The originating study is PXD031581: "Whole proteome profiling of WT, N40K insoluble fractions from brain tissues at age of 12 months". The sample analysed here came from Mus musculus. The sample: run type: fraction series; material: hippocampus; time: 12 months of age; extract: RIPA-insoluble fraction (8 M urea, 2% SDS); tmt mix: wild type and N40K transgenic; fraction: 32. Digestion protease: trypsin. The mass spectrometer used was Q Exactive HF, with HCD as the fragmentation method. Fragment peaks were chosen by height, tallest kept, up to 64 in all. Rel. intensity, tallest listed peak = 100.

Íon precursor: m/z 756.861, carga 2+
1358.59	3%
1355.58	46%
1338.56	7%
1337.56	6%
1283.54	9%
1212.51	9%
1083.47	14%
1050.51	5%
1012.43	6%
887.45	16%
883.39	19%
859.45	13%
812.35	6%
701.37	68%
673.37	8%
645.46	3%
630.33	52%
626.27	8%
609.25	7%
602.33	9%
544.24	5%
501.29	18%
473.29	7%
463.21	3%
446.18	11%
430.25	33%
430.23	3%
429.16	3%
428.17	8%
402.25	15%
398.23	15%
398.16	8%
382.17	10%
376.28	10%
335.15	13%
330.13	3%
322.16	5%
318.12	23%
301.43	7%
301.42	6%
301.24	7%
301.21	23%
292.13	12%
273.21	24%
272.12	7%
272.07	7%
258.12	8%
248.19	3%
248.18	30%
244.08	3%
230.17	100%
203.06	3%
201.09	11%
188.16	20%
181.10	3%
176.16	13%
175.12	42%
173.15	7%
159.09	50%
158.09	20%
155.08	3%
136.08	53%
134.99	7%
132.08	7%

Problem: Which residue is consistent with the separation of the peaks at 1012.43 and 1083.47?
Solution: It works out to 71.04, which fits alanine (A) (residue mass 71.04).

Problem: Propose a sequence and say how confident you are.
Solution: [TMT6plex]-AEAEAWYQC[Carbamidomethyl]R
Match probability: 0.99

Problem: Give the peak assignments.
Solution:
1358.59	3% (?)
1355.58	46% (?)
1338.56	7% (?)
1337.56	6% (?)
1283.54	9% (?)
1212.51	9% (y(9))
1083.47	14% (y(8))
1050.51	5% (b(7))
1012.43	6% (y(7))
887.45	16% (b(6))
883.39	19% (y(6))
859.45	13% (a(6))
812.35	6% (y(5))
701.37	68% (b(5))
673.37	8% (a(5))
645.46	3% (?)
630.33	52% (b(4))
626.27	8% (y(4))
609.25	7% (y(4)-NH3)
602.33	9% (a(4))
544.24	5% (?)
501.29	18% (b(3))
473.29	7% (a(3))
463.21	3% (y(3))
446.18	11% (y(3)-NH3)
430.25	33% (b(2))
430.23	3% (?)
429.16	3% (?)
428.17	8% (?)
402.25	15% (a(2))
398.23	15% (?)
398.16	8% (y(5)-NH3(2+))
382.17	10% (?)
376.28	10% (?)
335.15	13% (y(2))
330.13	3% (internal-EAE)
322.16	5% (?)
318.12	23% (y(2)-NH3)
301.43	7% (?)
301.42	6% (?)
301.24	7% (?)
301.21	23% (b(1))
292.13	12% (internal-YQ)
273.21	24% (a(1))
272.12	7% (internal-AEA)
272.07	7% (?)
258.12	8% (internal-AW)
248.19	3% (?)
248.18	30% (?)
244.08	3% (?)
230.17	100% (cleaved tag)
203.06	3% (?)
201.09	11% (internal-EA)
188.16	20% (?)
181.10	3% (?)
176.16	13% (?)
175.12	42% (y(1))
173.15	7% (?)
159.09	50% (W immonium)
158.09	20% (y(1)-NH3)
155.08	3% (?)
136.08	53% (Y immonium)
134.99	7% (?)
132.08	7% (?)

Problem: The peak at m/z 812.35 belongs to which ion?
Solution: m/z 812.35: y(5), the last 5 residues (WYQCR), charge 1+.

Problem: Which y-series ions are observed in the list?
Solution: y1, y2, y3, y4, y5, y6, y7, y8 and y9.

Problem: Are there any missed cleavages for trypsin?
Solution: It has none.

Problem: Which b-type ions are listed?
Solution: b1, b2, b3, b4, b5, b6 and b7.